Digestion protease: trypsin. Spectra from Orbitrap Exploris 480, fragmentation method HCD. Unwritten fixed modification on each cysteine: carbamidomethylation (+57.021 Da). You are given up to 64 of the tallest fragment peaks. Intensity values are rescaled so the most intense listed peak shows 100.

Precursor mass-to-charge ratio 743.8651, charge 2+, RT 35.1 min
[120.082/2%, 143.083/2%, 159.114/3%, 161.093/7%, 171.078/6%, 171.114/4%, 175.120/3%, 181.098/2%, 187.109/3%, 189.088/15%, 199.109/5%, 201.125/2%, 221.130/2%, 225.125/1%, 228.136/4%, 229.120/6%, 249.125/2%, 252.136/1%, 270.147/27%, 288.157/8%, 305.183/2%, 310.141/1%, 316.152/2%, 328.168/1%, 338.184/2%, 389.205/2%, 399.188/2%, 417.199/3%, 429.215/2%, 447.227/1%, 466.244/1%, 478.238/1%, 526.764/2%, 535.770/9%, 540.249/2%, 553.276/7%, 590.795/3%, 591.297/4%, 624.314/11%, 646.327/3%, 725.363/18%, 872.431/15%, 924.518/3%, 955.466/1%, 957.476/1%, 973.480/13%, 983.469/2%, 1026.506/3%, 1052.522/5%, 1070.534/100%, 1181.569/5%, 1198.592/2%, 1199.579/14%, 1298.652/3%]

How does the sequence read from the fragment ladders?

The precursor ion at m/z 743.8651 carries charge 2+, so its neutral mass is 1485.716 Da.

Series: y; read from: C-terminus; start: water plus a proton (19.018):
y1 175.120: +156.102 = R
y2 338.184: +163.064 = Y
y3 466.244: +128.060 = Q
y4 553.276: +87.032 = S
y5 624.314: +71.038 = A
y6 725.363: +101.049 = T
y7 872.431: +147.068 = F
y8 973.480: +101.049 = T
y9 1070.534: +97.054 = P
y10 1199.579: +129.045 = possibly E
y11 1298.652: +99.073 = V
Mass difference, last y ion to MH+: 188.07 = maybe G + M, or S + T; order not shown

b series, reading in from the N-terminus, initial value a proton (1.007):
b2 189.088: +188.081 = maybe G + M, or S + T; order not shown
b3 288.157: +99.069 = V
b4 417.199: +129.042 = possibly E

Result: [gap 188.081]V[gap 129.042]PTFTASQYR, incomplete where a mass is shown.

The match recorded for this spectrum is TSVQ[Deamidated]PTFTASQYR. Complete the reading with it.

188.081 Da is TS, whose residues add up to 188.080.
129.042 Da is Q[Deamidated], whose residues add up to 129.043.
Its calculated mass is 1485.710 Da, and the precursor gives 1485.716.

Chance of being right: 0.99
Assignments:
120.08  imm. F
159.11  int(SV-CO)
161.09  a2
171.08  b2-H2O
171.11  int(PT-CO)
175.12  y1
181.10  int(PT-H2O)
187.11  int(SV)
189.09  b2
199.11  int(PT)
201.13  int(VQ[Deamidated]-CO)
221.13  int(TF-CO)
229.12  int(VQ[Deamidated])
249.13  int(TF)
270.15  b3-H2O
288.16  b3
316.15  int(SVQ[Deamidated])
338.18  y2
389.21  a4
399.19  b4-H2O
417.20  b4
447.23  int(PTFT)
466.24  y3
478.24  y8-H2O 2+
526.76  y9-H2O 2+
535.77  y9 2+
553.28  y4
624.31  y5
725.36  y6
872.43  y7
955.47  y8-H2O
973.48  y8
1052.52  y9-H2O
1070.53  y9
1181.57  y10-H2O
1199.58  y10
1298.65  y11